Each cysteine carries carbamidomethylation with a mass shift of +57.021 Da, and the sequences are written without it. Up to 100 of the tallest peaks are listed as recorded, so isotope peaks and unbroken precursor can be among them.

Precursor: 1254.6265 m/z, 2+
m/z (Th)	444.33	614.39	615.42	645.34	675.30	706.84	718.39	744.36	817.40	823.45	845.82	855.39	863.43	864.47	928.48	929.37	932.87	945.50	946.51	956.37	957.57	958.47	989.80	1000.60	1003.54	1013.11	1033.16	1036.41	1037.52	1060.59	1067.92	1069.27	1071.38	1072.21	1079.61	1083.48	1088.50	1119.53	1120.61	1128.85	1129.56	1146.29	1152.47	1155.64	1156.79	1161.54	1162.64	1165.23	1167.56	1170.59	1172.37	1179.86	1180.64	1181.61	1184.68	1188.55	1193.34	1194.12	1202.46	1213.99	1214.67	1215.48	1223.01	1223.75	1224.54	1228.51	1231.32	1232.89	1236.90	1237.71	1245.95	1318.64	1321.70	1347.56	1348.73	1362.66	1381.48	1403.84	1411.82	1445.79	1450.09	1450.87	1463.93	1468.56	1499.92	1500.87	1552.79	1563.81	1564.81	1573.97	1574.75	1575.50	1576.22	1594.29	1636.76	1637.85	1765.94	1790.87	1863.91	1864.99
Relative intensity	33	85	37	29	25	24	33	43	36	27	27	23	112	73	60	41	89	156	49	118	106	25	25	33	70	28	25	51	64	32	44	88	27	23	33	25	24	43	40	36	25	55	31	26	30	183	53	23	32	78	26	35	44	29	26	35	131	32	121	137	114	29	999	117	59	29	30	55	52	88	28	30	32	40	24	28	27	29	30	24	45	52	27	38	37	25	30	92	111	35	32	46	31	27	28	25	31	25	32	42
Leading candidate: TSNNIDVKKM[+15.9949]TVTDQVNCPKLS, 99%
Mods: oxidation on M10
Formula: C103H178N30O38S2
Theoretical neutral mass: 2507.2360 Da
Mass error: +1.0 ppm
Protein: Apolipoprotein D (APOD, P05090)
Location: 168-189
Organism: Homo sapiens
Neutral mass: 2507.238 Da
Residues whose order the peaks leave open: T1-D6, M10-V12, N17-C18, P19-L21
Ion assignments: y4 at 444.33 | b6 at 645.34 | y6 at 718.39 | b7 at 744.36 | y7 at 817.40 | b8-NH3 at 855.39 | y8-NH3 at 928.48 | y8-NH3 isotope at 929.37 | y16++ at 932.87 | y8 at 945.50 | y8 isotope at 946.51 | b9 at 1000.60 | y9 at 1060.59 | a10 at 1119.53 | b10-H2O at 1129.56 | y10 at 1161.54 | y10 isotope at 1162.64 | b21-H2O++ at 1193.34 | b21++ at 1202.46 | b14 at 1563.81 | b14 isotope at 1564.81 | y14 at 1636.76 | y14 isotope at 1637.85 | b16 at 1790.87 | y16 at 1863.91 | y16 isotope at 1864.99

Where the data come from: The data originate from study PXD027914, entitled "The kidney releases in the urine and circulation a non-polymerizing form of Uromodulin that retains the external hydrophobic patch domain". Sampled organism(s): Homo sapiens. Experimental condition: method: Orbitrap Fusion Lumos, chymotrypsin digest, CID. Cleaved with chymotrypsin. Frag. method: CID. MS2 resolution: low (0.5 m/z tolerance).